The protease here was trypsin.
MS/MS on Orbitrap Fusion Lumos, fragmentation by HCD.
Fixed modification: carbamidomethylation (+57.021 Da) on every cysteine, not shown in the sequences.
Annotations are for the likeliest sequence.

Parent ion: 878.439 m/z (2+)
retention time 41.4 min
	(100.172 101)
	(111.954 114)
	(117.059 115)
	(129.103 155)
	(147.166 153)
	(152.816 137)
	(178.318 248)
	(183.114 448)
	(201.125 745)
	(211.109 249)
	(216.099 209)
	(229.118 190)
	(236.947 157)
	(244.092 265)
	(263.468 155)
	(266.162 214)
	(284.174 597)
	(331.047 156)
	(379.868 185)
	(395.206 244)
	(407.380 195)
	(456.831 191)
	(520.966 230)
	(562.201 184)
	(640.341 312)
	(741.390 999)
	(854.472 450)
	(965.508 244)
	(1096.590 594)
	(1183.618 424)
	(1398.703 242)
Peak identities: 284.174 is y2; 640.341 is y5; 741.390 is y6; 854.472 is y7; 1096.590 is y9; 1183.618 is y10; 1398.703 is y12; 229.118 is b2; 129.103 is y1-H2O; 266.162 is y2-H2O; 395.206 is y3-H2O; 965.508 is y8-NH3; 211.109 is b2-H2O; 201.125 is a2; 216.099 is int. NT; 244.092 is int. EN
First choice: EVENTSNQITNLEHK, 0.99
Modified residues: none
Elemental formula: C72H118N22O29
Calculated mass: 1754.8435 Da